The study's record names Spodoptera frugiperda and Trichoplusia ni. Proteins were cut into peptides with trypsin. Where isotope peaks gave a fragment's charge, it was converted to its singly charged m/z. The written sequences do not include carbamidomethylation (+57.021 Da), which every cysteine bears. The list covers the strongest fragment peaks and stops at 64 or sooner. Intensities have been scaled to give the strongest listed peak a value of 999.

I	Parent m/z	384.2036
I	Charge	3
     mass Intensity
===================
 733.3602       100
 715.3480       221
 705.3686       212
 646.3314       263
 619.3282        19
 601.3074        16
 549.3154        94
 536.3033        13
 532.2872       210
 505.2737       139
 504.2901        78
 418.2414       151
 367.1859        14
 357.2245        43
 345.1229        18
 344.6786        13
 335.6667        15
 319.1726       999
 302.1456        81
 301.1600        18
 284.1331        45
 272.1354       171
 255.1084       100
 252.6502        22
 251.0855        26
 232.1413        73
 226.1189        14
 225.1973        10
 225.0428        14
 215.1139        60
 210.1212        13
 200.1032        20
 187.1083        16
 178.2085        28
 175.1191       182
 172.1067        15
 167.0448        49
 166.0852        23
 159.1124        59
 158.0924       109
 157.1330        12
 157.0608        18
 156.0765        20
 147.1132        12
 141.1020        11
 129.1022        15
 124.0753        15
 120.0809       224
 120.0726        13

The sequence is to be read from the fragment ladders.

The neutral mass of the precursor (m/z 384.2036, 3+) is 1149.589 Da.

Stepping through the y ions from the C-terminus, beginning from water plus a proton (19.018):
y1 175.1191: +156.1013 = R
y2 232.1413: +57.0222 = G
y3 319.1726: +87.0313 = S
y4 418.2414: +99.0688 = V
y5 505.2737: +87.0323 = S
Going from the last y ion to the whole peptide (MH+): 645.32 = a gap, not read here

Stepping through the b ions from the N-terminus, beginning from a proton (1.007):
b2 272.1354: +271.1281 = possibly D + R (order not shown)
b4 532.2872: +260.1518 = possibly F + L/I (order not shown)
b5 646.3314: +114.0442 = N
b6 733.3602: +87.0288 = S

What the steps support is <271.1281><260.1518>NSVSGR; they leave the rest open.

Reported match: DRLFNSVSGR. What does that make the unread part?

271.1281: DR, 271.128 by calculation
260.1518: LF, 260.152 by calculation
Whole peptide: calculated 1149.589 Da, measured 1149.589.

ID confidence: high, 99%
Assigned peaks: y1 175.1191 | y2 232.1413 | y3 319.1726 | y4 418.2414 | y5 505.2737 | b2 272.1354 | b4 532.2872 | b5 646.3314 | b6 733.3602 | b6²⁺ 367.1859 | y1-NH3 158.0924 | y2-NH3 215.1139 | y3-H2O 301.1600 | y3-NH3 302.1456 | y6-H2O 601.3074 | b2-NH3 255.1084 | b6-H2O 715.3480 | a3 357.2245 | a4 504.2901 | a6 705.3686 | internal-SV-CO 159.1124 | internal-SV 187.1083 | F immonium 120.0809